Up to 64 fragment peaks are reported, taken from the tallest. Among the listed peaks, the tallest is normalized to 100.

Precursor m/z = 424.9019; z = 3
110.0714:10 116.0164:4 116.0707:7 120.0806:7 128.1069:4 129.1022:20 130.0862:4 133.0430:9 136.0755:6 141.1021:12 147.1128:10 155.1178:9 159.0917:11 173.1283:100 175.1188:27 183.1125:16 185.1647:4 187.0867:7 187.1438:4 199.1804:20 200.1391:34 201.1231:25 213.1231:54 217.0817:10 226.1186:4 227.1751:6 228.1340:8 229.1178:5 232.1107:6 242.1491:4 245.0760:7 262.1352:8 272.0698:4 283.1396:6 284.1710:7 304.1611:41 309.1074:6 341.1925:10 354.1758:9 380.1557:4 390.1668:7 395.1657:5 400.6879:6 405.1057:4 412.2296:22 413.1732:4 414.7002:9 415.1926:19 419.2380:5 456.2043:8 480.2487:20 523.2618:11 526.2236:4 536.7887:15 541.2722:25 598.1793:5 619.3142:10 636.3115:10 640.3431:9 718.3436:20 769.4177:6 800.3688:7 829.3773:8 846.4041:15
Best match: TVLLQGNKDER, near certain
Mods: none; Elemental formula: C53H93N17O19; Matched intensity: 45%; Bonds covered: 6 of 10; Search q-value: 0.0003; Precursor neutral mass: 1271.684 Da; Stretches of unproven order: T1-V2, G6-D9
Fragment assignments: 175.12 is y1 | 304.16 is y2 | 718.34 is y6 | 846.40 is y7 | 480.25 is y8 2+ | 536.79 is y9 2+ | 201.12 is b2 | 829.38 is y7-NH3 | 414.70 is y7-H2O 2+ | 415.19 is y7-NH3 2+ | 183.11 is b2-H2O | 173.13 is a2 | 199.18 is int LL-CO | 217.08 is int DE-CO | 227.18 is int LL | 242.15 is int LQ | 245.08 is int DE

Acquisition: The sample comes from Phaffia rhodozyma. Conditions of this sample: strain: CBS 6938; material: cells; time: 12 h culture; extract: K-ε-GG ubiquitin remnant peptide enrichment. Proteolytic enzyme: trypsin. MS/MS on Q Exactive HF-X, fragmentation by HCD.